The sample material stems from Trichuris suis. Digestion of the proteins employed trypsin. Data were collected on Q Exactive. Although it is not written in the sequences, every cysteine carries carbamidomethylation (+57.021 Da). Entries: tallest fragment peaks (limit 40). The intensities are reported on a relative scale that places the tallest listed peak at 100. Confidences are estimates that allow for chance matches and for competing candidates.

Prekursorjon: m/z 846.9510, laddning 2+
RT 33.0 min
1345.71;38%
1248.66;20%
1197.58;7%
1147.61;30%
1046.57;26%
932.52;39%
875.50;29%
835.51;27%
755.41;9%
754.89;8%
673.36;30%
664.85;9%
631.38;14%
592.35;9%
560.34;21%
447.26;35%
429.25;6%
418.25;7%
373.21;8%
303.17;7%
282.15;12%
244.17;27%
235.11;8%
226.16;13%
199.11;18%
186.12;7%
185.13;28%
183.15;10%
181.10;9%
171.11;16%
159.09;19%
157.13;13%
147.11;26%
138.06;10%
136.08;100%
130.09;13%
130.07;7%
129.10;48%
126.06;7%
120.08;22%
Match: IAYPTTNGPFAIGSGVK
Match confidence: 99%
Mods: none
Formula: C78H121N19O23
Intensity explained: 78%
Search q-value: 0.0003
Organism: Trichuris suis
Residues whose order the peaks leave open: I1-A2, P9-F10, G13-V16
Annotated peaks: 136.08 (imm. Y), 129.10 (y1-H2O), 932.52 (y10), 1345.71 (y14), 447.26 (y5), 1147.61 (y12), 673.36 (y14^2), 875.50 (y9), 185.13 (b2), 1046.57 (y11), 147.11 (y1), 120.08 (imm. F), 560.34 (y6), 1248.66 (y13), 199.11 (internal-PT), 171.11 (internal-IG), 631.38 (y7), 130.09 (y1-NH3), 157.13 (a2), 181.10 (internal-PT-H2O), 664.85 (y14-NH3^2), 754.89 (y15^2), 235.11 (internal-AY), 373.21 (y4-NH3), 429.25 (y5-H2O)